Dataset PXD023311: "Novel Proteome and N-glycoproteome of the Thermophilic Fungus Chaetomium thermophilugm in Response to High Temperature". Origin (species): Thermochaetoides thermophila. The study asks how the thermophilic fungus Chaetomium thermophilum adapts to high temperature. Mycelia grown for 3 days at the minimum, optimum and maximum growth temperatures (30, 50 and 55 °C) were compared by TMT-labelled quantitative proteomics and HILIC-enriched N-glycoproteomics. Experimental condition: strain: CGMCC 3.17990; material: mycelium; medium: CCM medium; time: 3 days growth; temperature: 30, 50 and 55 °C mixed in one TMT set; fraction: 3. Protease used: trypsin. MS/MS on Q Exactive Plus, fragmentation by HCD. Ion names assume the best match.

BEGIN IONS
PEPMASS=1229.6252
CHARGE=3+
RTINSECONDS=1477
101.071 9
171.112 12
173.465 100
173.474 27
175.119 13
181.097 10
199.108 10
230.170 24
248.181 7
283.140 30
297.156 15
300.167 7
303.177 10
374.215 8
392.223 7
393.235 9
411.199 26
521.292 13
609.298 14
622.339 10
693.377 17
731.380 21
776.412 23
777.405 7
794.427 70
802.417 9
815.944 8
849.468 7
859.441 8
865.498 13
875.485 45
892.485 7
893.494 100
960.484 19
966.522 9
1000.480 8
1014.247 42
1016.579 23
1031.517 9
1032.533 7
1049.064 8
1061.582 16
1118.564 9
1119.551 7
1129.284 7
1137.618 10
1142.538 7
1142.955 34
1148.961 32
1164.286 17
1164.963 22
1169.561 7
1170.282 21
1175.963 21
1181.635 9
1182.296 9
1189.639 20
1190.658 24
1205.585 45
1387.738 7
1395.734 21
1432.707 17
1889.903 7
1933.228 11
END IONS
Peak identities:
y1 +R: 175.119
y2 +Q: 303.177
y3 +A: 374.215
y7: 731.380
y8 +Q: 859.441
y9 +T: 960.484
y10 +A: 1031.517
y11 +S: 1118.564
y12 +S: 1205.585
y14 +NI: 1432.707
y18: 1889.903
b1 +[+229.1629]-Y: 393.235
b2 +Q: 521.292
b3 +T: 622.339
b4 +A: 693.377
b5 +T: 794.427
b6 +V: 893.494
b8 +PA: 1061.582
b9 +Q: 1189.639
b11 +PT: 1387.738
y19-18^2+: 1000.480
b5-18: 776.412
b5-17: 777.405
b6-18: 875.485
a6: 865.498
internal PT-28: 171.112
internal PT-18: 181.097
internal PT: 199.108
internal PGQ: 283.140
internal PAQ: 297.156
internal PGQQ: 411.199
internal PTPGQQ: 609.298
Q immonium: 101.071
intact tag: 230.170
Suggested sequence: [+229.1629]-YQTATVPAQPTPGQQPTMQNISSATQSAQAAQR (99%)
Molecular formula: C152[13C]4H253N46[15N]O54S | Precursor mass error: +5.9 ppm | Share of listed intensity explained: 56% | Bonds covered: 20 of 32 | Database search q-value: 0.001 | Source protein: Uncharacterized protein (CTHT_0011520, G0S0W9) | Order not fixed by the main ion series: P7-A8, P10-T11, P12-Q15, P16-Q19, N20-I21, S27-A30